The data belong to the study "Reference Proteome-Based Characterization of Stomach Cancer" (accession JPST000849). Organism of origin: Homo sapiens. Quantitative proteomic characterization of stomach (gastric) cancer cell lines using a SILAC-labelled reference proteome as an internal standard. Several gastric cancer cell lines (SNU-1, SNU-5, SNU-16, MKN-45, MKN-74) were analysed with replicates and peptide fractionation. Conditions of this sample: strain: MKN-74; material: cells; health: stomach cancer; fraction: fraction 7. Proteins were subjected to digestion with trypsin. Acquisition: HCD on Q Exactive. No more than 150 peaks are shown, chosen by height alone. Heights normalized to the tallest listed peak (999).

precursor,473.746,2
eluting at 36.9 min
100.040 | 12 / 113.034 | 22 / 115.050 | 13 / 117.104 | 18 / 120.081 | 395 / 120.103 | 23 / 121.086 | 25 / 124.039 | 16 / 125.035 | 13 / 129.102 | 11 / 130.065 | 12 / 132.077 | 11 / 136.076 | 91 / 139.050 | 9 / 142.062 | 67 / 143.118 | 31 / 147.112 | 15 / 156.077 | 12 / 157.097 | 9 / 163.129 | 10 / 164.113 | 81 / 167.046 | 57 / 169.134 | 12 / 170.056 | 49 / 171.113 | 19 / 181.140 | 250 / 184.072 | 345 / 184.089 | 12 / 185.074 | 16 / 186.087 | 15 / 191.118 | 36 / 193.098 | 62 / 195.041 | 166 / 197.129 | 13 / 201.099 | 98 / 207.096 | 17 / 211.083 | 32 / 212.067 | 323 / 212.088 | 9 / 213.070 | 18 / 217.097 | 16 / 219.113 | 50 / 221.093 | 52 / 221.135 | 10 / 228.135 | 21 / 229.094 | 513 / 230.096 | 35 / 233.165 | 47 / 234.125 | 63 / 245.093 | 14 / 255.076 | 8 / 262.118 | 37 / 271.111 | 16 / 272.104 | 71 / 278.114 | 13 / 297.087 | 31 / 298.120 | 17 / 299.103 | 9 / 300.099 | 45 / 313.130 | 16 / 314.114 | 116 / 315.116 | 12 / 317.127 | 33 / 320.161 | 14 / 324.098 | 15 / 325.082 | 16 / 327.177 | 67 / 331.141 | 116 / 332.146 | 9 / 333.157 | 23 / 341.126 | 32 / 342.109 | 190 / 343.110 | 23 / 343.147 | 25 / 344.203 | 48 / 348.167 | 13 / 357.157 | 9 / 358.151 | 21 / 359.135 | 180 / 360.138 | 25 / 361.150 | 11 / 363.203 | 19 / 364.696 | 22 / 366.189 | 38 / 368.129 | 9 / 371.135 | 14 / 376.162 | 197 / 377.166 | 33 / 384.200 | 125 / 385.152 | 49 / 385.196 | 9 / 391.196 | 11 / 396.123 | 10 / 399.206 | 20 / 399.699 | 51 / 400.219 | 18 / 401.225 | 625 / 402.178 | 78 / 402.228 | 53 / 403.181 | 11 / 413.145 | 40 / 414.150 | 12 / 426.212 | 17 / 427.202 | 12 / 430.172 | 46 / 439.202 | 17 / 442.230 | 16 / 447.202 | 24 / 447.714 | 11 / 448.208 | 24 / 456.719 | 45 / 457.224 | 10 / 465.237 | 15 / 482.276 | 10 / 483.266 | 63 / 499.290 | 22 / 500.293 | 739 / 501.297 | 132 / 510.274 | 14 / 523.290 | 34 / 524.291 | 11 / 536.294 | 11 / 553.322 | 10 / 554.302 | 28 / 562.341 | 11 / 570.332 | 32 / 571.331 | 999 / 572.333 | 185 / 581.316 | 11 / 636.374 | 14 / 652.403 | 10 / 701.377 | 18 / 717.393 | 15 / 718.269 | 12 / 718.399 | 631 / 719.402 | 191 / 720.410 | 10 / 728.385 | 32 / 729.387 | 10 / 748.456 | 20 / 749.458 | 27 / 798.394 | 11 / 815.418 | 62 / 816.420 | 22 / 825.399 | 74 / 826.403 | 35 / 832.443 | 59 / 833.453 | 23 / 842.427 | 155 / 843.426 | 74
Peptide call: NNFAVGYR[+6.0201] (confidence 0.99)
PTMs: a heavy SILAC label on R8; Formula: C36[13C]6H61N13O12; Share of listed intensity explained: 69%; Bond coverage: 7 of 7; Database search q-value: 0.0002; Protein: Non-selective voltage-gated ion channel VDAC2 (VDAC2, P45880); Residues: 178-185; Observed mass: 945.477 Da; Residues whose order the peaks leave open: none
What each peak is: 571.33: y5; 500.29: y4; 718.40: y6; 401.23: y3; 229.09: b2; 120.08: immonium F; 212.07: b2-NH3; 181.14: y1; 376.16: b3; 719.40: y6 13C; 572.33: y5 13C; 359.14: b3-NH3; 501.30: y4 13C; 384.20: y3-NH3; 201.10: a2; 136.08: immonium Y; 164.11: y1-NH3; 327.18: y2-NH3; 234.13: NF-CO internal; 483.27: y4-NH3; 193.10: GY-CO internal; 815.42: y7-NH3; 832.44: y7; 402.23: y3 13C; 221.09: GY internal; 219.11: FA internal; 344.20: y2; 430.17: b4-NH3; 262.12: NF internal; 191.12: FA-CO internal; 230.10: b2 13C; 377.17: b3 13C; 211.08: b2-H2O; 143.12: AV-CO internal; 554.30: y5-NH3; 360.14: b3-NH3 13C; 121.09: immonium F 13C; 447.20: b4; 833.45: y7 13C; 333.16: NFA internal; 816.42: y7-NH3 13C; 228.14: AVG internal; 358.15: b3-H2O; 171.11: AV internal; 701.38: y6-NH3; 213.07: b2-NH3 13C; 465.24: p-NH3²⁺; 320.16: VGY internal; 348.17: a3; 129.10: VG-CO internal; 391.20: AVGY internal; 163.13: y1-H2O; 720.41: y6 13C2; 212.09: b2-H2O 13C; 157.10: VG internal